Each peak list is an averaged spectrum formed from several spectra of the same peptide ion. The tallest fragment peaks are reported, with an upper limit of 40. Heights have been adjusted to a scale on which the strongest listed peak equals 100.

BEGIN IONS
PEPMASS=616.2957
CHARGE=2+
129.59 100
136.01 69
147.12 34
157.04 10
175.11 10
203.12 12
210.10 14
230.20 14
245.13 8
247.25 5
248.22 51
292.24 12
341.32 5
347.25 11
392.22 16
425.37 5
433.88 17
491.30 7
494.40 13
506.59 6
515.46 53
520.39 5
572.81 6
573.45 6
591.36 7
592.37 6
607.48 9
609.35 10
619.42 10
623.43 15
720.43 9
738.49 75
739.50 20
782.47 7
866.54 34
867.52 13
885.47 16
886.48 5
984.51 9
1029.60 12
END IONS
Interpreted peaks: [(147.12, "y1 +K"), (248.22, "y2 +T"), (347.25, "y3 +V"), (623.43, "y5 +EF"), (738.49, "y6 +D"), (866.54, "y7 +K"), (433.88, "y7^2"), (1029.60, "y8 +Y"), (515.46, "y8^2"), (572.81, "y9^2 +D"), (203.12, "b2 +SD"), (609.35, "b5 +YKD"), (885.47, "b7 +EF"), (984.51, "b8 +V"), (230.20, "y2-H2O"), (591.36, "b5-H2O"), (175.11, "a2"), (494.40, "y4 or b4"), (720.43, "y6-H2O or b6-H2O"), (607.48, "p-H2O^2"), (136.01, "immonium Y"), (739.50, "y6 13C"), (867.52, "y7 13C"), (886.48, "b7 13C")]
Leading candidate: SDYKDEFVTK
Conf.: 99%
PTMs: none
Monoisotopic mass: 1230.5768 Da
Backbone bonds with an ion: 8 of 9

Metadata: Sample organism: Zea mays. The method of fragmentation was HCD. Expect fragment mass errors of up to 0.5 m/z.